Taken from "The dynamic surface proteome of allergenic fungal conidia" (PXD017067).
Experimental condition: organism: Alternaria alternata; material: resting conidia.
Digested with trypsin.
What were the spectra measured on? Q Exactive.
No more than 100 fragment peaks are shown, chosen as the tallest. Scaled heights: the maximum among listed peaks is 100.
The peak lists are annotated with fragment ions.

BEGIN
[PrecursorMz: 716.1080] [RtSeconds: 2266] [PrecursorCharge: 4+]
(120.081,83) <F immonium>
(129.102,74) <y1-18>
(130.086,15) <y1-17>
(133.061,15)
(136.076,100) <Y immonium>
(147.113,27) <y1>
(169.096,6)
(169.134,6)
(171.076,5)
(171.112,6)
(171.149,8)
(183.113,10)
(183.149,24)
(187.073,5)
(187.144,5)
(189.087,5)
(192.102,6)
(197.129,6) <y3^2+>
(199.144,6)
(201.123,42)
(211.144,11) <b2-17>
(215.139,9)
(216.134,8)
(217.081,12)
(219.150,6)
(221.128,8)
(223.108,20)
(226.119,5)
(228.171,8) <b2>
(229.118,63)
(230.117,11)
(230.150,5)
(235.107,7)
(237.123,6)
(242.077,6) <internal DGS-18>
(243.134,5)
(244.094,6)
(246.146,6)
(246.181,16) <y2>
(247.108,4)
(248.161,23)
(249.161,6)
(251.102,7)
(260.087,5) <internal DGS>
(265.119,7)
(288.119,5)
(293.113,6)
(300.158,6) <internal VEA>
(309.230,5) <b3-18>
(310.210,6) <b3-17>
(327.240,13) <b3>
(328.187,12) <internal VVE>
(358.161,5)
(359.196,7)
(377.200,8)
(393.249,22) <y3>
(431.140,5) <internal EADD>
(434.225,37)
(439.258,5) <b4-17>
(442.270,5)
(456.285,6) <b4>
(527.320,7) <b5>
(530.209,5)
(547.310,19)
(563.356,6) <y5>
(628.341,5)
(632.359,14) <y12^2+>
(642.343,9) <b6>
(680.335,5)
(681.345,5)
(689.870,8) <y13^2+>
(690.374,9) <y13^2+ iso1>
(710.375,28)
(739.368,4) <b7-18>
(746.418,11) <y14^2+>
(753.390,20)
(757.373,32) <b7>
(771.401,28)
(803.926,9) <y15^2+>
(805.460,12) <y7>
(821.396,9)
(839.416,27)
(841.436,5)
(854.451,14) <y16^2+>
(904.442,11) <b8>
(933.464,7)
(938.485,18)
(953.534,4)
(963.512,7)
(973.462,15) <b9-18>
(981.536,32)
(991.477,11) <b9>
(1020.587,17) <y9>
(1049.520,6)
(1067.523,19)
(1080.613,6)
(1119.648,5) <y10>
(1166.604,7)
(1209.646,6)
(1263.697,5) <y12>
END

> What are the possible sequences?
#1 KVVEADDFSYTDLDGSVSKNQGIFVK [99%]

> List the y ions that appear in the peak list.
y1, y2, y3, y5, y7, y9, y10, y12, y13, y14, y15 and y16.

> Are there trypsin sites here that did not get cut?
2 (after K1 and K19).

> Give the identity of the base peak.
Peak m/z 136.076 -> Y immonium: the immonium ion of tyrosine.

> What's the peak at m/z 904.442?
The ion b8 gives the peak at m/z 904.442; it corresponds to the first 8 residues (KVVEADDF), charge 1+.